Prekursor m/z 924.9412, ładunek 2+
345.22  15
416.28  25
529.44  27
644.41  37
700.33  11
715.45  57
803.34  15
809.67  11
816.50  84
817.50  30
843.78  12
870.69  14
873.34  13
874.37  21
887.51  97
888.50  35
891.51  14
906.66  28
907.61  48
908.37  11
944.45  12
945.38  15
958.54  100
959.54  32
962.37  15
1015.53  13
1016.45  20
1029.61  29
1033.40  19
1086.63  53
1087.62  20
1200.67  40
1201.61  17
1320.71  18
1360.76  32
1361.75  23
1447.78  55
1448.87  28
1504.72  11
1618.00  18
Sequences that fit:
  C(+71.04)GGLSC(+57.02)NGAAATADLALGR [70%]
Peak assignments:
- y3, 345.22
- y4, 416.28
- y5, 529.44
- y6, 644.41
- y7, 715.45
- b8-NH3, 803.34
- y17(2+), 809.67
- y8, 816.50
- y8 M+1, 817.50
- b9-H2O, 873.34
- b9-NH3, 874.37
- y9, 887.51
- y9 M+1, 888.50
- b9, 891.51
- b10-H2O, 944.45
- b10-NH3, 945.38
- y10, 958.54
- y10 M+1, 959.54
- b10, 962.37
- b11-H2O, 1015.53
- b11-NH3, 1016.45
- y11, 1029.61
- b11, 1033.40
- y12, 1086.63
- y12 M+1, 1087.62
- y13, 1200.67
- y13 M+1, 1201.61
- b14, 1320.71
- y14, 1360.76
- y14 M+1, 1361.75
- y15, 1447.78
- y15 M+1, 1448.87
- b16, 1504.72

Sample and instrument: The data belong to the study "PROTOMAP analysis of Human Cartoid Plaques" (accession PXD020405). Source species: Homo sapiens. 100 µg protein extract separated on 10% SDS-PAGE; each lane cut into 22 bands, in-gel trypsin digestion; label-free LC-MS/MS on LTQ or LTQ Orbitrap Velos. The sample: material: carotid atherosclerotic plaque tissue; clinical group: carotid atherosclerosis; method: SDS-PAGE in-gel tryptic digest, label-free LC-MS/MS; fraction: gel band 2. Proteins were proteolysed with trypsin. Fragmentation was carried out by CID. The fragment scans are low resolution (about ±0.5 m/z).